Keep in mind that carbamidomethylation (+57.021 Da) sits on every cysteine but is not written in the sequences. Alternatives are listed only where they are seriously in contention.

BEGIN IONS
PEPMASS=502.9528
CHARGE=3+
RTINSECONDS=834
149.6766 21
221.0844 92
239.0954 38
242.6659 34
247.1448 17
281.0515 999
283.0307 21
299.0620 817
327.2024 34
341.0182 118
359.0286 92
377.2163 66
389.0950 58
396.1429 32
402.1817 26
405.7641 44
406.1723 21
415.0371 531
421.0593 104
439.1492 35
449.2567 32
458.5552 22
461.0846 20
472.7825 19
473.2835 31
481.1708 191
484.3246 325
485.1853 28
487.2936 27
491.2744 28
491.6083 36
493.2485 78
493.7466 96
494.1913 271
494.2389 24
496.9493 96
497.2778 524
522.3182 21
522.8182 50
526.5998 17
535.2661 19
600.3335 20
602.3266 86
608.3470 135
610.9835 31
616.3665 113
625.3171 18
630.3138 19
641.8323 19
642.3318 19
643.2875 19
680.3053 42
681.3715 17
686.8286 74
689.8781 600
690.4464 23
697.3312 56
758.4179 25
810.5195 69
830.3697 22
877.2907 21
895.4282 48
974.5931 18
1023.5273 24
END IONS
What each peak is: 484.3246 [y4] | 242.6659 [y4++] | 810.5195 [y7] | 405.7641 [y7++] | 487.2936 [y8++] | 608.3470 [y10++] | 689.8781 [y11++] | 697.3312 [b5] | 895.4282 [b7] | 1023.5273 [b8] | 681.3715 [y11-NH3++] | 680.3053 [b5-NH3] | 496.9493 [prec-H2O+++] | 497.2778 [prec-NH3+++] | 327.2024 [internal PTK] | 406.1723 [internal YNQ]
Leading candidate: KYNQYPTKPVIR (99%)
Modifications: none
Chemical formula: C70H111N19O18
Precursor error: +0.7 ppm
Backbone bonds with an ion: 6 of 11
Protein match: Dihydrolipoyllysine-residue succinyltransferase component of 2-oxoglutarate dehydrogenase complex (odhB, Q99U75)
Residues: 182-193
Taxon: Staphylococcus aureus
Stretches of unproven order: N3-Q4, P6-T7, P9-R12

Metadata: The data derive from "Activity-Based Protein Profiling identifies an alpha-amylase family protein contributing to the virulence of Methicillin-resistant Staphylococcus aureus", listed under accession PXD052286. Species: Staphylococcus aureus. The sample: strain: USA300 JE2; material: cells; medium: tryptic soy agar with 100 mM MgCl2; time: 24 h growth; extract: streptavidin enrichment of probe-labelled proteins. Protein cleavage by trypsin. Instrument = LTQ Orbitrap; fragmentation = CID.